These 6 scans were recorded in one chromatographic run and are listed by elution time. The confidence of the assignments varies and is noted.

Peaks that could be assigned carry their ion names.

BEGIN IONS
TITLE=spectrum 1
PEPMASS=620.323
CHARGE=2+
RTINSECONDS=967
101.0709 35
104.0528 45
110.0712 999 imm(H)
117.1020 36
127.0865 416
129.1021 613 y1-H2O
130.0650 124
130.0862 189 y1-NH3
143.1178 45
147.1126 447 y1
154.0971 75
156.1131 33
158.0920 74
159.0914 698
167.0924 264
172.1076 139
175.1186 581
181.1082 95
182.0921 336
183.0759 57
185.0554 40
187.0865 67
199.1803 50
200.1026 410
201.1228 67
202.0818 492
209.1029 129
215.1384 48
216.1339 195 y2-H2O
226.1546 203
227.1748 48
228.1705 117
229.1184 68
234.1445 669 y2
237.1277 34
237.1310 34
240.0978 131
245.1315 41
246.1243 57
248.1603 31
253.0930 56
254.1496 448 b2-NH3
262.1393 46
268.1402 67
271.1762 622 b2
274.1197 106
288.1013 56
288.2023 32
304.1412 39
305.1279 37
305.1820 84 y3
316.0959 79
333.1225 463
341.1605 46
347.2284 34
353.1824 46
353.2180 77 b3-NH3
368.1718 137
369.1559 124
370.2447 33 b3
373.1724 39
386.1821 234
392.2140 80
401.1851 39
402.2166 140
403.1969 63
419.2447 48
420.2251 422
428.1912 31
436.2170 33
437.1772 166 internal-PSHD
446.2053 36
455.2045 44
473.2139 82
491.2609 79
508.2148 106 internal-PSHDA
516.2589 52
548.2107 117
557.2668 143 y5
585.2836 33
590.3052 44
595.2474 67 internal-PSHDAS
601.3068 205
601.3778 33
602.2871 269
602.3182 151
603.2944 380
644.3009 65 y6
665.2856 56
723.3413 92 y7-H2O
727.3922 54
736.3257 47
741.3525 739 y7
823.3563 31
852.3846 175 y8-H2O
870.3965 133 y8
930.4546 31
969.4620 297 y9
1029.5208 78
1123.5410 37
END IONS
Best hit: [Carbamyl]-VKVEPSHDASK (99%)
PTMs: carbamylation on the N-terminus
Explained intensity: 40%
Taxon: Homo sapiens
Observed mass: 1238.631 Da

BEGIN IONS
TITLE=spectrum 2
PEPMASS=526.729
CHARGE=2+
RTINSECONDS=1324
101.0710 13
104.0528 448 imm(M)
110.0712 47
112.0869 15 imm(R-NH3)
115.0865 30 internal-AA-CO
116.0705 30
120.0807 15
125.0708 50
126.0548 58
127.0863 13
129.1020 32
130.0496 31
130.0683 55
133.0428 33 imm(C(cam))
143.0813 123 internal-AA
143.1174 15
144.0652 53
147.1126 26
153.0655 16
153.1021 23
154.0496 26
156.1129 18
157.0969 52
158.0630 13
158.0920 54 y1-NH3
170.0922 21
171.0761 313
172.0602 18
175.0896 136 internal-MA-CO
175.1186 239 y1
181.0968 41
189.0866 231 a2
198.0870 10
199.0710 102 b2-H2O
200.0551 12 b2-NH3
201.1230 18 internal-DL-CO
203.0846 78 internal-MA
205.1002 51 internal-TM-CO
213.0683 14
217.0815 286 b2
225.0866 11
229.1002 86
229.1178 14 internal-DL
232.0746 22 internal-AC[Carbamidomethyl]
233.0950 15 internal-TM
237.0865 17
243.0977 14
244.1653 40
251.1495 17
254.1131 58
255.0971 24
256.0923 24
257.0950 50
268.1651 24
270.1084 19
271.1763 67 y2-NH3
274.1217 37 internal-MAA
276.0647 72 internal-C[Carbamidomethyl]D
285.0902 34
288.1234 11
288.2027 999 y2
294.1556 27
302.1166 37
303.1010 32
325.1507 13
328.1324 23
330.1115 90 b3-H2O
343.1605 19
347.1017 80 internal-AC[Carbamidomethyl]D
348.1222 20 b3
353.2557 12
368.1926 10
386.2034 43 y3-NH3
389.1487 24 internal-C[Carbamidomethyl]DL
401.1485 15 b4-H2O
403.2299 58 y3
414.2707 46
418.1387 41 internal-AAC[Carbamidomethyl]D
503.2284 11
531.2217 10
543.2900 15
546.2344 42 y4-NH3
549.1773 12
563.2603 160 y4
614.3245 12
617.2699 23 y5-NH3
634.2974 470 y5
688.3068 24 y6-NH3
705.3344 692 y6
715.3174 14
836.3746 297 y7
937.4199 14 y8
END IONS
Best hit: N[Deamidated]TMAAC[Carbamidomethyl]DLR (99%)
PTMs: deamidation on N1 and carbamidomethylation on C6
Explained intensity: 75%
Taxon: Homo sapiens
Observed mass: 1051.443 Da

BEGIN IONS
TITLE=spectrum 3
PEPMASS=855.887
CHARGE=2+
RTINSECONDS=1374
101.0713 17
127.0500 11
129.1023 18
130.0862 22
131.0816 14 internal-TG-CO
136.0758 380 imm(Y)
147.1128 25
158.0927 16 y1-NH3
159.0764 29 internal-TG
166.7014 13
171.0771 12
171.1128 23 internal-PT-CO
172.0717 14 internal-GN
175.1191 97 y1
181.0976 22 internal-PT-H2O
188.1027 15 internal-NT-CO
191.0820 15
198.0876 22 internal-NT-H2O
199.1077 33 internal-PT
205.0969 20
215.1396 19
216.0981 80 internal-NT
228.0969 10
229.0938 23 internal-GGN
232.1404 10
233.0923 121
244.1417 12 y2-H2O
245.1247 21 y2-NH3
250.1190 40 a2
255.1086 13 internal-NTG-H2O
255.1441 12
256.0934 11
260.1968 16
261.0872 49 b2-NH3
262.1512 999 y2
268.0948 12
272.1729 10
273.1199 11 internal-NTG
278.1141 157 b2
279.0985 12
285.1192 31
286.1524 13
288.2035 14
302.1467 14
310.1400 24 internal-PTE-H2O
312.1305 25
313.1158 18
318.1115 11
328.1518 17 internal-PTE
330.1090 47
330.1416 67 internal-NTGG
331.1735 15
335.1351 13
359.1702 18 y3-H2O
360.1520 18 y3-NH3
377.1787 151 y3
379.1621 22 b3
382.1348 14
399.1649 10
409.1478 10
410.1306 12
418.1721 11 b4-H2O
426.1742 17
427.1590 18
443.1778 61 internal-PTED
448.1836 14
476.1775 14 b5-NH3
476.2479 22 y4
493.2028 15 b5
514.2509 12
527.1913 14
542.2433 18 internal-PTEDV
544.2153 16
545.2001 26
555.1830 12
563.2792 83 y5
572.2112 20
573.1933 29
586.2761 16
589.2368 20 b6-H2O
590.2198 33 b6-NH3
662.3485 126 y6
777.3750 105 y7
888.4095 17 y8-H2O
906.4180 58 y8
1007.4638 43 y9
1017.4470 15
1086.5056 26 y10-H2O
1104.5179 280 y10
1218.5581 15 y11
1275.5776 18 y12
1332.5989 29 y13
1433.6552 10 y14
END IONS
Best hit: YNTGGNPTEDVSVN[Deamidated]SR (99%)
PTMs: deamidation on N14
Explained intensity: 80%
Taxon: Homo sapiens
Observed mass: 1709.759 Da

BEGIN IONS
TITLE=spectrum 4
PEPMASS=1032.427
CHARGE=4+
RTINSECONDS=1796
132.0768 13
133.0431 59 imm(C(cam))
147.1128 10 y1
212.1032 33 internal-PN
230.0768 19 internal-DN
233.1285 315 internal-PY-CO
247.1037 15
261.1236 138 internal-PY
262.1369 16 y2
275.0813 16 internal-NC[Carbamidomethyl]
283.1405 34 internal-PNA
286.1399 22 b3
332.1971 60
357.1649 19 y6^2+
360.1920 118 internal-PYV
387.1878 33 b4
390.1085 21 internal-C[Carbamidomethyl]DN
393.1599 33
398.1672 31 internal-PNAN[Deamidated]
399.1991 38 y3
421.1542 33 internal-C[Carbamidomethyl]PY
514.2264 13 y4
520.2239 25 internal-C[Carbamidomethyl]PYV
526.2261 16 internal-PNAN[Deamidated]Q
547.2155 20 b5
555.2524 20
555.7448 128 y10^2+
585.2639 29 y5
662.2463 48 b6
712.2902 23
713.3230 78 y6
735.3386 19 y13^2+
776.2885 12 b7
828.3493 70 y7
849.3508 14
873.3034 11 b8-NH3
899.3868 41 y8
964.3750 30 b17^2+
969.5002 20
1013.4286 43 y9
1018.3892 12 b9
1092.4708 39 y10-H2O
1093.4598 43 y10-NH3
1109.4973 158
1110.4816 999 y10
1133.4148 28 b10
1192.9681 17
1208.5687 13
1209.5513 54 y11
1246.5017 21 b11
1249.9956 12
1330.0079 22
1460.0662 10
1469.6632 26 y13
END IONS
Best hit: IGDTC[Carbamidomethyl]DNNQDIDEDGHQNNLDNC[Carbamidomethyl]PYVPNAN[Deamidated]QADHDK (98%)
PTMs: carbamidomethylation on C5, carbamidomethylation on C23 and deamidation on N30
Explained intensity: 87%
Taxon: Homo sapiens
Observed mass: 4125.679 Da

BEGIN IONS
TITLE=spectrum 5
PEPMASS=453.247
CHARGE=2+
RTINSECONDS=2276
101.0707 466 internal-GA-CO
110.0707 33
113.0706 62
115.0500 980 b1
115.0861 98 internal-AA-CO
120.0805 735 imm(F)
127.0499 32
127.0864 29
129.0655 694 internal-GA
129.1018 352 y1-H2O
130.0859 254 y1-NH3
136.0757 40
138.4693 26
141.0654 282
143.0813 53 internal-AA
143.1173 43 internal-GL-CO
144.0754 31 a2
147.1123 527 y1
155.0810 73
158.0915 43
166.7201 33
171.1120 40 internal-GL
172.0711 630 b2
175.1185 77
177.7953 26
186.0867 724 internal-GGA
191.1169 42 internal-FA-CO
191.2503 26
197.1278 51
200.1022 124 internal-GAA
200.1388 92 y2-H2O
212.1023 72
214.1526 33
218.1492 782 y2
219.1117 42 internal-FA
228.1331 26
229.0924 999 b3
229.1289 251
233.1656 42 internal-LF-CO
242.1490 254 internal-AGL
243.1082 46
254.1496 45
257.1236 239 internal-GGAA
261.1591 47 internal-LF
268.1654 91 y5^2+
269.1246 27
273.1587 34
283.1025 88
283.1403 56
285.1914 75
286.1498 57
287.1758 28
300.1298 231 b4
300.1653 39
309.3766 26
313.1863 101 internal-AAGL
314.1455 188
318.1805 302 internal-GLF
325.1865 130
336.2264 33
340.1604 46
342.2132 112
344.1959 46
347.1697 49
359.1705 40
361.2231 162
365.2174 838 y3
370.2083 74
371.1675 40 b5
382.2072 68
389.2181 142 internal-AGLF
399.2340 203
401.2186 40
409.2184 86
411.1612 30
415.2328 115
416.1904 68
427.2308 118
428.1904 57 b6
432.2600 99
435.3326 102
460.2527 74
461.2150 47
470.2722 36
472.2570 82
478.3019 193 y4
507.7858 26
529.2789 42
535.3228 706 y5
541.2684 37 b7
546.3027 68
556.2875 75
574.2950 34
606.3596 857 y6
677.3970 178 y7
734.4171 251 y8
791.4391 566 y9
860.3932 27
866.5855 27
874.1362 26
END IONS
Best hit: [Carbamyl]-AGGAAGLFAK (99%)
PTMs: carbamylation on the N-terminus
Explained intensity: 76%
Taxon: Homo sapiens
Observed mass: 904.479 Da

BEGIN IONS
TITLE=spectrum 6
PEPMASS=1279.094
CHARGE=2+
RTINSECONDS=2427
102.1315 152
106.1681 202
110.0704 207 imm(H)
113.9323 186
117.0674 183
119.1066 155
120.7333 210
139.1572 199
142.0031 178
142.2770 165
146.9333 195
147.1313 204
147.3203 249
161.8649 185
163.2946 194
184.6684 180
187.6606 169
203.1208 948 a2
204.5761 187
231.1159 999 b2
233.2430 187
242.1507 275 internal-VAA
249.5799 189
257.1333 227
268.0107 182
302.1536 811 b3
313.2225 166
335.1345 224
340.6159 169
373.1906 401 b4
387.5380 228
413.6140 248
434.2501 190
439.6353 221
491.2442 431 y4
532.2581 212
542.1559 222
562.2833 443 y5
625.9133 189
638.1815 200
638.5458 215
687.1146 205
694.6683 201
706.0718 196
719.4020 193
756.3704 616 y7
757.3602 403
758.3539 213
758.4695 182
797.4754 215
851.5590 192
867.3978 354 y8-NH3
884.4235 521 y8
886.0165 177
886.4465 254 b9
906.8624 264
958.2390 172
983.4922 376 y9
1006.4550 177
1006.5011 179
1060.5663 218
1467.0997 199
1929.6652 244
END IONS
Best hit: MVAAATNNLC[Carbamidomethyl]EAAN[Deamidated]AAVQGHASQEK (55%) / MVAAATNNLC[Carbamidomethyl]EAANAAVQGHASQEK isolated at M+1 (25%) / MVAAATN[Deamidated]NLC[Carbamidomethyl]EAANAAVQGHASQEK (5%)
Taxon: Homo sapiens
Observed mass: 2556.173 Da

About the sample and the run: In terms of species, the sample is from Homo sapiens. Sample details: clinical group: histologically normal; time: adult; material: platelets; extract: basic reversed-phase peptide fractionation; method: basic reversed-phase fractionation, LTQ Orbitrap Velos; fraction: 09. Digestion was done with trypsin. The data were collected using HCD fragmentation.